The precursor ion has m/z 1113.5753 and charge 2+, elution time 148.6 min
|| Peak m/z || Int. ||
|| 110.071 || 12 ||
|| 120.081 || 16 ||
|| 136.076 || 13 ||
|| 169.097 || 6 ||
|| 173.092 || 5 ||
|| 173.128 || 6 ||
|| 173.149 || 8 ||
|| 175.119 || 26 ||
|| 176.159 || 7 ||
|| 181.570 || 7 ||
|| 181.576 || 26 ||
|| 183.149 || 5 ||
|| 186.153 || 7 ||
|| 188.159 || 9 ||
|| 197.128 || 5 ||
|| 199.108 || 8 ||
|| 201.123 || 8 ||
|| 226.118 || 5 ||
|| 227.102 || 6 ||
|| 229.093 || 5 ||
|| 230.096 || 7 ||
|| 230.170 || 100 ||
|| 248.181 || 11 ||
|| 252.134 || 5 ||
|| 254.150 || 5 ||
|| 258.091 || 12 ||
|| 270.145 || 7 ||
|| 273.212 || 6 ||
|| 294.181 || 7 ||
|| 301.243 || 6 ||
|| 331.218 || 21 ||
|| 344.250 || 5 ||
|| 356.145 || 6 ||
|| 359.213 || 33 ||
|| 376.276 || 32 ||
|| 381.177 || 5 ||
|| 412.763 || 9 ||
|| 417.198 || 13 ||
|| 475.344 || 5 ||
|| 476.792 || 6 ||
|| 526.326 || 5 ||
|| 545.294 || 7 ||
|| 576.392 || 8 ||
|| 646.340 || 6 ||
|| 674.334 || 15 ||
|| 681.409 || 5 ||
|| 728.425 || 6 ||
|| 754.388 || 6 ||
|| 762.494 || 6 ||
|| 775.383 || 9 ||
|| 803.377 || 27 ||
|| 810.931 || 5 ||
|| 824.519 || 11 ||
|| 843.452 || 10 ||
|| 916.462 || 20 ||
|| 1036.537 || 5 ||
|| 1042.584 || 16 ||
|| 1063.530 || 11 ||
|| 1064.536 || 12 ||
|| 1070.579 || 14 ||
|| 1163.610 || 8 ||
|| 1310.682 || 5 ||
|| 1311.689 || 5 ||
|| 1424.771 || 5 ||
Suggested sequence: (+229.16)-EWEELFVNNNYLATVR
Confidence in the match: very high, 99%
PTMs: a TMT 6/10/11-plex tag on the N-terminus
Elemental formula: C99[13C]4H153N24[15N]O30
Explained intensity: 47%
Backbone bonds with an ion: 7 of 15
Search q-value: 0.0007
Measured neutral mass: 2225.136 Da
Annotation: y1+ (175.119), y10+ (1163.610), y11+ (1310.682), b1+ (359.213), b2+ (545.294), b3+ (674.334), b4+ (803.377), b5+ (916.462), b6+ (1063.530), a1+ (331.218), a3+ (646.340), a4+ (775.383), imm. F (120.081), imm. Y (136.076), whole tag (230.170), b6+ iso1 (1064.536), y11+ iso1 (1311.689)

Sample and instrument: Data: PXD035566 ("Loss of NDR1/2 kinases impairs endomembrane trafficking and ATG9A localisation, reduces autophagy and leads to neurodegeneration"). Sample species: Mus musculus. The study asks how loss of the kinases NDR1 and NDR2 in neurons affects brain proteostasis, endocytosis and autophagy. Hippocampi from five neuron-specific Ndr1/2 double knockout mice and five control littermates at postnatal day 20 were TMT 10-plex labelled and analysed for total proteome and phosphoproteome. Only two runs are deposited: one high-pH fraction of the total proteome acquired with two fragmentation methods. Sample details: strain: C57BL/6J background; material: hippocampus; time: postnatal day 20; extract: total proteome (phospho-enrichment flow-through), high-pH reversed-phase fraction; tmt mix: 5 control and 5 Ndr1/2 double knockout hippocampi; fraction: high-pH fraction 4. Proteins were subjected to digestion with trypsin. Spectra were recorded on Orbitrap Eclipse using HCD fragmentation.